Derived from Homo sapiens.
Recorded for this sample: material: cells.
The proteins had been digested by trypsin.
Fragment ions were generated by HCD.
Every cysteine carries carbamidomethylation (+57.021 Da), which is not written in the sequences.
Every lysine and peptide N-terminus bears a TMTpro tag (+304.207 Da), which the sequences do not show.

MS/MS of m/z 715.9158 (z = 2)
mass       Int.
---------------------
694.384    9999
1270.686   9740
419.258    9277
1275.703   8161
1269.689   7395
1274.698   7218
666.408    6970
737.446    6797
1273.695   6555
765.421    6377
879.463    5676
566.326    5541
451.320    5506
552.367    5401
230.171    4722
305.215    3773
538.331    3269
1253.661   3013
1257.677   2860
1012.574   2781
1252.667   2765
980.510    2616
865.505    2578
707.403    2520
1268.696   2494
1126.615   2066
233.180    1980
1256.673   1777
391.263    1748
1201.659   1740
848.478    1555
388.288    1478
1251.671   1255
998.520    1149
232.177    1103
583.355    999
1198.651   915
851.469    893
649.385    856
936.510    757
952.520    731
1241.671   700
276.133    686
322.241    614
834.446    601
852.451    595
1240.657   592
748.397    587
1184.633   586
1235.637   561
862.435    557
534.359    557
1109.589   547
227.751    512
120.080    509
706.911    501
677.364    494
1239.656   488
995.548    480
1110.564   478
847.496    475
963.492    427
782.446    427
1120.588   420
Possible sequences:
#1 NFQANTK [99%]
Calculated monoisotopic mass: 1429.8175 Da
Explained intensity: 54%
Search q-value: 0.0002
Protein: DnaJ homolog subfamily C member 8 (DNAJC8, O75937)
Residues: 225-231
Organism: Homo sapiens
Measured neutral mass: 1429.817 Da
Residues whose order the peaks leave open: none
Explained peaks:
m/z 120.080: imm. F
m/z 276.133: internal FQ
m/z 305.215: whole tag
m/z 391.263: a1
m/z 419.258: b1
m/z 451.320: y1
m/z 534.359: y2-H2O
m/z 538.331: a2
m/z 552.367: y2
m/z 566.326: b2
m/z 649.385: y3-NH3
m/z 666.408: y3
m/z 677.364: b3-NH3
m/z 694.384: b3
m/z 706.911: parent-H2O++
m/z 707.403: parent-NH3++
m/z 737.446: y4
m/z 748.397: b4-NH3
m/z 765.421: b4
m/z 847.496: y5-H2O
m/z 848.478: y5-NH3
m/z 851.469: a5
m/z 862.435: b5-NH3
m/z 865.505: y5
m/z 879.463: b5
m/z 952.520: a6
m/z 963.492: b6-NH3
m/z 980.510: b6
m/z 995.548: y6-NH3
m/z 1012.574: y6